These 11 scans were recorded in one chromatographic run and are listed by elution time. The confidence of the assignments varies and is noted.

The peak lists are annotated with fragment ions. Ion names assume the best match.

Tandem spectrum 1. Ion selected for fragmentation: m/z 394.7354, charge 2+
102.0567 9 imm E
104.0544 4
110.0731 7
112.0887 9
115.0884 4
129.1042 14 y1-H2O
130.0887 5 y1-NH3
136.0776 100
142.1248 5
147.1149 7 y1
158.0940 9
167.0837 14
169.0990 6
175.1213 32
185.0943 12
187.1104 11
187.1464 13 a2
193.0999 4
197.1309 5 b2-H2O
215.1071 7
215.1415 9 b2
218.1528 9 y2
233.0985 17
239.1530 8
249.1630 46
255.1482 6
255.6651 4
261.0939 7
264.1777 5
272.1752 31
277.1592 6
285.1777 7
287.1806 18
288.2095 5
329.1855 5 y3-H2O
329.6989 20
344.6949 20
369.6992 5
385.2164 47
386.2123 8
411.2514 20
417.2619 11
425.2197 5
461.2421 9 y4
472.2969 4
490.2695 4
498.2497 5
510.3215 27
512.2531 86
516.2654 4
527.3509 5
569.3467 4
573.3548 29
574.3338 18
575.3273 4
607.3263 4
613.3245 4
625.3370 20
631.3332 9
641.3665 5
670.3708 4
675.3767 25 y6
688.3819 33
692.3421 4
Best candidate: ITINEAK
How sure: 90%
Alternatives: none
Theoretical neutral mass: 787.4440 Da
Mass error: +15.6 ppm
Explained intensity: 12%

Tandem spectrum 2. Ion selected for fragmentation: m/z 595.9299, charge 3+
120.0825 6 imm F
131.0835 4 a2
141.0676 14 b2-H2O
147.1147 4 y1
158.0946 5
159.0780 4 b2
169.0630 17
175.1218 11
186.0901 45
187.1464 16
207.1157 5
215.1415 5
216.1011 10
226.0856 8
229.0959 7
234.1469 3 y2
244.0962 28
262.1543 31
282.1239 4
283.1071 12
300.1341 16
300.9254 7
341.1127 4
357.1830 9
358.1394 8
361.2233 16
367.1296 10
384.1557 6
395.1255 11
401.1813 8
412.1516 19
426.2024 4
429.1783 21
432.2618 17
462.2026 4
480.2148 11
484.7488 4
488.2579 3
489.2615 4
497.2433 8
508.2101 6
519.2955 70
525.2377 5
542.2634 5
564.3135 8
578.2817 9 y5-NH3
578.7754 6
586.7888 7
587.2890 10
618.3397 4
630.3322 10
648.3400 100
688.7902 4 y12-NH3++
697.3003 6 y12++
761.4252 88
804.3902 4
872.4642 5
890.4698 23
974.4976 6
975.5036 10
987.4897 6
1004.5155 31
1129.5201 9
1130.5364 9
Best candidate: GTSFNC[Carbamidomethyl]ENGHSFDVSK
How sure: 90%
Alternatives: none
Theoretical neutral mass: 1784.7424 Da
Mass error: +14.2 ppm
Explained intensity: 6%

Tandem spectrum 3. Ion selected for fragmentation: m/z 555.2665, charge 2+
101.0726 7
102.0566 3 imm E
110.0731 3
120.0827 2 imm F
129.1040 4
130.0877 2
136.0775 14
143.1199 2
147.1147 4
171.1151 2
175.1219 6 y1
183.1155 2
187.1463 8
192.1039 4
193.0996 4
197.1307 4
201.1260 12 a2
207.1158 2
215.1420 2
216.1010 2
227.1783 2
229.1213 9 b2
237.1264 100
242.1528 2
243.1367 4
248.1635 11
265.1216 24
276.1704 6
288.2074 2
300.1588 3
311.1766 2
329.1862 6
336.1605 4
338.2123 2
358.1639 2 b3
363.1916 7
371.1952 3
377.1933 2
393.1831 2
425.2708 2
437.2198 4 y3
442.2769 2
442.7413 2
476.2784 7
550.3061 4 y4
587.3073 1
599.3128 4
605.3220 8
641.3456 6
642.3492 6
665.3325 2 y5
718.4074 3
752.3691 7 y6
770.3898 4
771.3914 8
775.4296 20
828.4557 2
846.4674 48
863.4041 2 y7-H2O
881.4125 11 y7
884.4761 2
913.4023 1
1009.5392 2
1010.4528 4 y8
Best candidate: VEESDLFDR
How sure: 90%
Alternatives: none
Theoretical neutral mass: 1108.5037 Da
Mass error: +13.3 ppm
Explained intensity: 16%

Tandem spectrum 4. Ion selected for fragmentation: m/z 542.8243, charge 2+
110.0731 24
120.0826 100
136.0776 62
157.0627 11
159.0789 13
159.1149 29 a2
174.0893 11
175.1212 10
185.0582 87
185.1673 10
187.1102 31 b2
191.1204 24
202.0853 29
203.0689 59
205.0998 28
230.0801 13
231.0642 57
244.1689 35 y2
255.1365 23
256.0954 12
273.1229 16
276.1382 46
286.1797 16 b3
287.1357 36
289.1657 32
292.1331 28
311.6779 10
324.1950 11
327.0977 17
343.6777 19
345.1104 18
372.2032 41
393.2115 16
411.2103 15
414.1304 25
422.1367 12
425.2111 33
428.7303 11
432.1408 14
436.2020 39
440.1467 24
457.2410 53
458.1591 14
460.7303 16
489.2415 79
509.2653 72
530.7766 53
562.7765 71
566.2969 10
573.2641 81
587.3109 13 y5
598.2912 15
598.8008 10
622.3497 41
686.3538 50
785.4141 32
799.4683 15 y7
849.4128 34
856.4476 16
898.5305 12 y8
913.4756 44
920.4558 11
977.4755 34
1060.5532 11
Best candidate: SVVLVVEDPK
How sure: 90%
Alternatives: none
Theoretical neutral mass: 1083.6176 Da
Mass error: +15.2 ppm
Explained intensity: 8%
Probably co-isolated: DDNSAFGAYLHM[Oxidation]GGR (3+), giving 175.1212 -> y1, 231.0642 -> b2, 289.1657 -> y3, 345.1104 -> b3, 432.1408 -> b4, 436.2020 -> y4, 573.2641 -> y5, 686.3538 -> y6, 849.4128 -> y7, 920.4558 -> y8, 977.4755 -> y9

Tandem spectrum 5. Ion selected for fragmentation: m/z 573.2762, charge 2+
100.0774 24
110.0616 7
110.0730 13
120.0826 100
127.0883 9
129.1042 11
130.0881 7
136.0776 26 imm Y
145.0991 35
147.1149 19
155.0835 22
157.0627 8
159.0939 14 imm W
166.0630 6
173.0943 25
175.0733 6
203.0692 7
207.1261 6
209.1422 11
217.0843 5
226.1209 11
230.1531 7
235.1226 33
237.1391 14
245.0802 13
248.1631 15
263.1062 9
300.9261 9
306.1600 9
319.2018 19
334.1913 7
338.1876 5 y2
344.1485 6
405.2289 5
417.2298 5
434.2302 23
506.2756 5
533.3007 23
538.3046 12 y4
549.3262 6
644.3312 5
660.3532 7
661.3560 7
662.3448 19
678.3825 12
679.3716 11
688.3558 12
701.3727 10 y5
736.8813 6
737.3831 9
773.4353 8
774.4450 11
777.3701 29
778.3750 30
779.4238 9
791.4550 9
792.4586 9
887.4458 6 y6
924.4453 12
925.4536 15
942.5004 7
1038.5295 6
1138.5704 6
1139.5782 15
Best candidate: EEWYSIYR
How sure: 90%
Alternatives: none
Theoretical neutral mass: 1144.5189 Da
Mass error: +16.5 ppm
Explained intensity: 8%

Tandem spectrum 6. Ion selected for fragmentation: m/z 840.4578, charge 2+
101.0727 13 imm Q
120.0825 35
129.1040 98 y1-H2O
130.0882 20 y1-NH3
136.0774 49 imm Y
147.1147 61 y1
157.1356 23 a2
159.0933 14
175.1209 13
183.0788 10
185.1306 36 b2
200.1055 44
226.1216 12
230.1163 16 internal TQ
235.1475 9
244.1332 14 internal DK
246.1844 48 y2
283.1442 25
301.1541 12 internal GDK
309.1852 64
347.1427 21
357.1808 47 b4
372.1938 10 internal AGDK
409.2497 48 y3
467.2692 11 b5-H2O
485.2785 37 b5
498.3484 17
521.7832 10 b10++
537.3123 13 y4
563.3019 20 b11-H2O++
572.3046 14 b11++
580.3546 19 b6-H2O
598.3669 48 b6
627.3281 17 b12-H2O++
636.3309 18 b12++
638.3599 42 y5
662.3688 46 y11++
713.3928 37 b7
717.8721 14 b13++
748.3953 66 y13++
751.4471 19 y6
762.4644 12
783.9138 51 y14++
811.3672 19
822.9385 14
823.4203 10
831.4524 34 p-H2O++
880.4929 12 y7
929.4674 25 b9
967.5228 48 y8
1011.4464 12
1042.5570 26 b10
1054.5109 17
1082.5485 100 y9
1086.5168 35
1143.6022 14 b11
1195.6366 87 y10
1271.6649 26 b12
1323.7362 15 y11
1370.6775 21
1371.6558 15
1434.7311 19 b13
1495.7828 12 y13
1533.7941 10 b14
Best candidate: LAGDKLDSEITQYVK
How sure: 99%
Alternatives: none
Theoretical neutral mass: 1678.8778 Da
Mass error: +13.9 ppm
Explained intensity: 77%

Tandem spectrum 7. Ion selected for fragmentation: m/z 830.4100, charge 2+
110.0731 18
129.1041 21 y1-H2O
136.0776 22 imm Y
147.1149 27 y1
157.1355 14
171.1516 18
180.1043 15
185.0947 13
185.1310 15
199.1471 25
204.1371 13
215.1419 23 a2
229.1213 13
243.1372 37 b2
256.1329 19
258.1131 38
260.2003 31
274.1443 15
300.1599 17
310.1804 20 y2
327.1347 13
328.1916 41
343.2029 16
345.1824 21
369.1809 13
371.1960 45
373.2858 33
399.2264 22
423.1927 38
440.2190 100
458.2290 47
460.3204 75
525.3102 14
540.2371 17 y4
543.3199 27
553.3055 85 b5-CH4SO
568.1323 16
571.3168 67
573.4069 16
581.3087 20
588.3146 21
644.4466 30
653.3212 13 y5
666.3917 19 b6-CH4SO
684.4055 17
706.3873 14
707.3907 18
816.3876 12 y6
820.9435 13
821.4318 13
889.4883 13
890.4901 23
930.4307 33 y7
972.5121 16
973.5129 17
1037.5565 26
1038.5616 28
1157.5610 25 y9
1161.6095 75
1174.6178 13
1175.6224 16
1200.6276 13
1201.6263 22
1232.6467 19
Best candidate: LELM[Oxidation]NINYIDDYK
How sure: 90%
Alternatives: none
Theoretical neutral mass: 1658.7862 Da
Mass error: +11.6 ppm
Explained intensity: 21%

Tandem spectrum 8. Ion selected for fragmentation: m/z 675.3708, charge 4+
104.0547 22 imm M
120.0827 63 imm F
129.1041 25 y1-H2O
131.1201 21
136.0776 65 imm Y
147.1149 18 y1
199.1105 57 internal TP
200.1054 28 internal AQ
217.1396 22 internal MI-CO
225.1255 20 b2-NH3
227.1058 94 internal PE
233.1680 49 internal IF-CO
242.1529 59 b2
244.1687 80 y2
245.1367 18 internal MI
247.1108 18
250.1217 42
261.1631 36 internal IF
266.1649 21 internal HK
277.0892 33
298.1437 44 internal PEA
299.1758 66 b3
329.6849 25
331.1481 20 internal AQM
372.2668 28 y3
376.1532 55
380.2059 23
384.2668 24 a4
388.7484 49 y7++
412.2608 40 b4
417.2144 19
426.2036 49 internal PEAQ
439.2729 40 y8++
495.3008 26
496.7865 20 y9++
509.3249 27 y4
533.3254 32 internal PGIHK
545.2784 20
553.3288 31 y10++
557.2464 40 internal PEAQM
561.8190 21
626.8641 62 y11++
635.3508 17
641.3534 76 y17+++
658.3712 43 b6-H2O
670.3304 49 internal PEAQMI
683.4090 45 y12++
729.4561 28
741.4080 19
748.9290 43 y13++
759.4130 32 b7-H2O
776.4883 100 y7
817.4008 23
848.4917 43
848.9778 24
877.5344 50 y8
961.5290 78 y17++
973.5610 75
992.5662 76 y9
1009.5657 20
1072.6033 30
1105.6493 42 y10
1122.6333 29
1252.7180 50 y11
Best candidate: IQGIYTTPEAQMIFIDTPGIHKPK
How sure: 99%
Alternatives: none
Theoretical neutral mass: 2697.4200 Da
Mass error: +12.6 ppm
Explained intensity: 76%

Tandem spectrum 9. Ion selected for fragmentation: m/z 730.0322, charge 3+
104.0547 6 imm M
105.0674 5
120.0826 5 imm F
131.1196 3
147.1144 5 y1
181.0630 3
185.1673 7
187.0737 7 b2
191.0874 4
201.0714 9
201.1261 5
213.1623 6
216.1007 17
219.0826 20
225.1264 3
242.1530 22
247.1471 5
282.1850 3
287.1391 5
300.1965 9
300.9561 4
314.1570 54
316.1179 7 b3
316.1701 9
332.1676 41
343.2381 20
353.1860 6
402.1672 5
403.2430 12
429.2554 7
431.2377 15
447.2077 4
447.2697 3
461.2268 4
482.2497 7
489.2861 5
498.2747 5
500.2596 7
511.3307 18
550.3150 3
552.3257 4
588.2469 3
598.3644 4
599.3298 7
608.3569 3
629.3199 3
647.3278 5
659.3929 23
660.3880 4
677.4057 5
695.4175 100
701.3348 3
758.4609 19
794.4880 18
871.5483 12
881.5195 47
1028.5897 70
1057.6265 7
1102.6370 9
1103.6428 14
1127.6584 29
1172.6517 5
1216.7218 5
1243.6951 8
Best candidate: ADEVMALVQNQAFLDQMHK
How sure: 60%
Alternatives: none

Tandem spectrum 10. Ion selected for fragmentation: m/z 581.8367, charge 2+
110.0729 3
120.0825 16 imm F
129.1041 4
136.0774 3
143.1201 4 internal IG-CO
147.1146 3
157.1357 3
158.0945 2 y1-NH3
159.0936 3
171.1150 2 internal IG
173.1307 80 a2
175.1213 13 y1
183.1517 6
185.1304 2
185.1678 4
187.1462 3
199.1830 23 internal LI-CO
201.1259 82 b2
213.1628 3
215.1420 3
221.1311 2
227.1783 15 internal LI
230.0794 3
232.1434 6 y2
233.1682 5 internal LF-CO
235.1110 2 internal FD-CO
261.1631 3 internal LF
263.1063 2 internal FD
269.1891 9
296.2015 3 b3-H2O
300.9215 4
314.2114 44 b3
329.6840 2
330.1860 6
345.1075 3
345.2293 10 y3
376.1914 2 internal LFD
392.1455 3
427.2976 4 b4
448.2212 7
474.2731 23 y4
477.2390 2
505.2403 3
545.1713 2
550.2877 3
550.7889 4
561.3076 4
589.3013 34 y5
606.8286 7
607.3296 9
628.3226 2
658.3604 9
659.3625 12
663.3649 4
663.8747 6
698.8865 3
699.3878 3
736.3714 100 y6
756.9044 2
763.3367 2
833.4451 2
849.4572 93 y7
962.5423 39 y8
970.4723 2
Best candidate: SLILFDEIGR
How sure: 99%
Alternatives: none
Theoretical neutral mass: 1161.6394 Da
Mass error: +16.7 ppm
Explained intensity: 79%

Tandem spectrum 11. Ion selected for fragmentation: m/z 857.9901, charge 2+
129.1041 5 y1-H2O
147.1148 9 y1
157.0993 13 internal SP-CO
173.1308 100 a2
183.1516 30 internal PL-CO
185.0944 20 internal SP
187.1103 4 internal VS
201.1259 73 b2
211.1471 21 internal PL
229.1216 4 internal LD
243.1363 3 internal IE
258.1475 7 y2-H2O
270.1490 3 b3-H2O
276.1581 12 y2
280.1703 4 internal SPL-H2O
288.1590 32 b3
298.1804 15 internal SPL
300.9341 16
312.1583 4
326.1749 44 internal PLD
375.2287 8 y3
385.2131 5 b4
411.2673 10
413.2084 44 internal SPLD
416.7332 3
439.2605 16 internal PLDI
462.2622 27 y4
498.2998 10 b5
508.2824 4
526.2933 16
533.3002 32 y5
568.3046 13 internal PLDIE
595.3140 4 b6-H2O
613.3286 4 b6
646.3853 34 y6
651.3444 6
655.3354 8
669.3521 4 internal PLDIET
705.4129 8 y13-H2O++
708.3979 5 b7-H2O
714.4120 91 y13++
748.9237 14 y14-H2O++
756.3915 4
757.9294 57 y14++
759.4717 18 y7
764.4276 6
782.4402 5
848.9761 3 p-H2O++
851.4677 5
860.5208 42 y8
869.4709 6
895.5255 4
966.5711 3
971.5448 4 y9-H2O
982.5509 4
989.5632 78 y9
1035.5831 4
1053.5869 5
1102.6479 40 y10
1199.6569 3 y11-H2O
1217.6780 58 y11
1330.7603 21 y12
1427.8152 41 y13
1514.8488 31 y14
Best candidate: TVSPLDIETIIASVEK
How sure: 99%
Alternatives: none
Theoretical neutral mass: 1713.9400 Da
Mass error: +14.9 ppm
Explained intensity: 91%

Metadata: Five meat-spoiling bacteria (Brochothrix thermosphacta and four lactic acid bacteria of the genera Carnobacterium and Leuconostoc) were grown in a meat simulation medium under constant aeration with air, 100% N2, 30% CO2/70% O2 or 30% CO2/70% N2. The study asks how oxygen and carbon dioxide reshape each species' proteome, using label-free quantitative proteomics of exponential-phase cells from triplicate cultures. For digestion, trypsin was used. Measured on Q Exactive HF-X (HCD).